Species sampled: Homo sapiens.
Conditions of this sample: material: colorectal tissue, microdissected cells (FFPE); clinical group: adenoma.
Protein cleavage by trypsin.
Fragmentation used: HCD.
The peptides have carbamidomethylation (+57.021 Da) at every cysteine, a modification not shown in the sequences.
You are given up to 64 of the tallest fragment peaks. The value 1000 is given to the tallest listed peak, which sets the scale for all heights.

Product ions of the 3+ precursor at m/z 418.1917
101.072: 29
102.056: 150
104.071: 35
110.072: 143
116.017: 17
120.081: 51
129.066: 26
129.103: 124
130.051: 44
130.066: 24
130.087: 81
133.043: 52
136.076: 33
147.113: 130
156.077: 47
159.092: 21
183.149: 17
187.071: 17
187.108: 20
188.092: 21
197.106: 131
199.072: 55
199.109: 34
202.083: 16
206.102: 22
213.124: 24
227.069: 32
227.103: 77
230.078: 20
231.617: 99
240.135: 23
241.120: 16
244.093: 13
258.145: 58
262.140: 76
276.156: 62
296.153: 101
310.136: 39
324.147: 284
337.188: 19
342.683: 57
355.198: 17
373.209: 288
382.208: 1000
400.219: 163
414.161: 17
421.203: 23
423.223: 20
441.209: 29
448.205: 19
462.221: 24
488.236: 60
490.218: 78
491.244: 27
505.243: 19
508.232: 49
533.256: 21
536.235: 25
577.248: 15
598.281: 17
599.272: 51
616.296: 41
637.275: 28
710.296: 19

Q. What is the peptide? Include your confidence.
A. {"HWPSEQDPEK": 0.99}

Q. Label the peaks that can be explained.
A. 373.209 y3, 324.147 b2, 102.056 imm(E), 110.072 imm(H), 147.113 y1, 129.103 y1-18, 296.153 a2, 130.087 y1-17, 490.218 b4-18, 276.156 y2, 488.236 y4, 258.145 y2-18, 599.272 y5-17, 508.232 b4, 616.296 y5, 310.136 b5-18^2, 101.072 imm(Q), 637.275 b5, 421.203 b3, 159.092 imm(W), 187.108 y3^2, 598.281 y5-18, 355.198 y3-18

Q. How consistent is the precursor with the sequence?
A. m/z (calc) = 418.1913; error = +1.0 ppm.

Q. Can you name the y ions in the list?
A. y1, y2, y3, y4 and y5.